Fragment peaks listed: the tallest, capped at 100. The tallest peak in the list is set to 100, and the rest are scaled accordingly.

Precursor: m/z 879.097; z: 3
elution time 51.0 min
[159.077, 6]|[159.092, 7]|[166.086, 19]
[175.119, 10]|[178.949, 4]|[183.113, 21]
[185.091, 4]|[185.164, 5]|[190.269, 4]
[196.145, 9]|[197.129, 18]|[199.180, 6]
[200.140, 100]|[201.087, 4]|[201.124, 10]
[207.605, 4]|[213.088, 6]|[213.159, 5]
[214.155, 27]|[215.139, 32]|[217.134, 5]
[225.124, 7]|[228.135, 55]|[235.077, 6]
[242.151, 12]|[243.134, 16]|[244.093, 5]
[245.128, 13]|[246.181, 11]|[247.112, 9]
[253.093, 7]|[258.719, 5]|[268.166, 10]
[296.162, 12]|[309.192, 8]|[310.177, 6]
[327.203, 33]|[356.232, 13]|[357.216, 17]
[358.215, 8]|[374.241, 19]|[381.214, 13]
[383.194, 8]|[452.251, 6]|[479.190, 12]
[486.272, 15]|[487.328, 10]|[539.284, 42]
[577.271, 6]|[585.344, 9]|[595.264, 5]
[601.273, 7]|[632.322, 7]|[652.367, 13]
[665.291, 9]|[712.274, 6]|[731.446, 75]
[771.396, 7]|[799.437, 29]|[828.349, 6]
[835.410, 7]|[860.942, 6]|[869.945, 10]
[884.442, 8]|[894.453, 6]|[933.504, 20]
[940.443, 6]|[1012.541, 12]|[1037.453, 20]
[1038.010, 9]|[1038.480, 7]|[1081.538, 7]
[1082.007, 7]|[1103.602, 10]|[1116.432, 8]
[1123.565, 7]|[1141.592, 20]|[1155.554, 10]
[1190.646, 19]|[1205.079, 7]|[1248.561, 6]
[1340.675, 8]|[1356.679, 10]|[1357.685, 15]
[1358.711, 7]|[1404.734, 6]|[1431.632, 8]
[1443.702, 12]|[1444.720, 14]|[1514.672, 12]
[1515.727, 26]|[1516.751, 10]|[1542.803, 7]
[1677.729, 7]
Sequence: NLVM[Oxidation]SGYSPEHDVSGISDPFIQVK (confidence 99%)
Modifications: oxidation on M4 | Formula: C116H179N29O39S | Calculated mass: 2634.2636 Da | Bonds covered: 14 of 23 | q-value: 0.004 | Measured neutral mass: 2634.269 Da | Order not fixed by the main ion series: N1-L2, G6-S8, P9-E10, D12-V13, G15-I16, S17-D18, P19-F20, V23-K24
Marked peaks: 200.14: a2 | 228.14: b2 | 246.18: y2 | 309.19: b3-18 | 310.18: b3-17 | 327.20: b3 | 356.23: y3-18 | 357.22: y3-17 | 358.22: PFI internal | 374.24: y3 | 479.19: PEHD internal | 486.27: PFIQ internal | 487.33: y4 | 585.34: PFIQV internal | 601.27: b6-17 | 665.29: PEHDVS internal | 731.45: y6 | 771.40: y14^2 | 884.44: y16^2 | 933.50: y8 | 1038.01: y19^2 | 1081.54: y20^2 | 1103.60: y10 | 1190.65: y11 | 1404.73: y13 | 1514.67: b14-18

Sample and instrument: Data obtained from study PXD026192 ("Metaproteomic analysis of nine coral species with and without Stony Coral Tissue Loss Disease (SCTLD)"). Conditions of this sample: organism: Pseudodiploria clivosa; material: coral nubbin (tissue with skeleton). Peptides were generated by digestion with trypsin. MS used: Orbitrap Fusion Lumos.